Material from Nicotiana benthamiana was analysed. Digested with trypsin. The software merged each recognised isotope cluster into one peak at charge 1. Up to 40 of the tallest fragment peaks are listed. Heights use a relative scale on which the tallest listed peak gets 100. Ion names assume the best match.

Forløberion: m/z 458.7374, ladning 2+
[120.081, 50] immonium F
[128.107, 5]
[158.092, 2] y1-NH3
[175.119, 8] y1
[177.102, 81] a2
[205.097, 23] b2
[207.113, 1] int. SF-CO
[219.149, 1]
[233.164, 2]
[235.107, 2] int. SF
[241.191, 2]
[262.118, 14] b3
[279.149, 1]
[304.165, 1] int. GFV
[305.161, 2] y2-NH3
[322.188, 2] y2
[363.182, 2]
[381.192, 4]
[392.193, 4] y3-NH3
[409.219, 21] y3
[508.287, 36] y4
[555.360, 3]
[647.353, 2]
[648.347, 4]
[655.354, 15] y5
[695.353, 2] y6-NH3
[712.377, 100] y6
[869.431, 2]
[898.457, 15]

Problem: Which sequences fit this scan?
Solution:
#1 GFGFVSFR 0.99

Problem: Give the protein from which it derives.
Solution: Oligouridylate-binding protein 1B-like (LOC104249672, A0A1U7Z0K9, Nicotiana sylvestris), residues 178 to 185 (not unique: other genes encoding it, 6).

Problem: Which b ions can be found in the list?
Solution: b2 and b3.

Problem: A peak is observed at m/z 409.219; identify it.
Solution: The signal at m/z 409.219 corresponds to y3, namely the last 3 residues (SFR), charge 1+.

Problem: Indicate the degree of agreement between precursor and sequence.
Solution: Calculated m/z: 458.7374; error: 0.0 ppm.